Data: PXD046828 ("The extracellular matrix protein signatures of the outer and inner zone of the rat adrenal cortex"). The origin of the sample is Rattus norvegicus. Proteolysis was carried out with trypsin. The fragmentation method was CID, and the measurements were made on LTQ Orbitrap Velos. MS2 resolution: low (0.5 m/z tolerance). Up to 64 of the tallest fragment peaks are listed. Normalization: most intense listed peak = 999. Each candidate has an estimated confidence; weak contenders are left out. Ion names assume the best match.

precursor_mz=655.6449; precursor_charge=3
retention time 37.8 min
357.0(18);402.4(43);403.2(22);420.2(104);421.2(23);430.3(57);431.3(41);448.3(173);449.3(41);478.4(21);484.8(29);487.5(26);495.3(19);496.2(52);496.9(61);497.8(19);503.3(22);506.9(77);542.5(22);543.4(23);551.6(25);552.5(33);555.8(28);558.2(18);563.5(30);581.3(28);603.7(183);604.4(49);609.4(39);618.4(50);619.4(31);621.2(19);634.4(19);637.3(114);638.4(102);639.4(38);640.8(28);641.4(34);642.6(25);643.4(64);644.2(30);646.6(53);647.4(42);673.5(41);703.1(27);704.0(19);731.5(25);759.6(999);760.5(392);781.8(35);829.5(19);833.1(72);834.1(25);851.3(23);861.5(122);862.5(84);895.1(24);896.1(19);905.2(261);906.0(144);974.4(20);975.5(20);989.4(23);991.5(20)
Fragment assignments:
991.5: y10
581.3: y12++ +GI
759.6: y16++
833.1: y17++ +F
905.2: y19++ +SG
603.7: y19+++
448.3: b5
618.4: b7 +P(+15.99)G
641.4: b14++
543.4: b6-H2O
420.2: a5
861.5: b10 or y18++
449.3: b5 13C
Top candidate: GVSGFP(+15.99)GADGIP(+15.99)GHP(+15.99)GQGGPR
Probability correct: 55%
Alternatives: GVSGFP(+15.99)GADGIP(+15.99)GHPGQGGP(+15.99)R [15%]; GVSGFP(+15.99)GADGIPGHP(+15.99)GQGGP(+15.99)R [5%]
The peaks do not settle the modification site.
Neutral mass: 1963.913 Da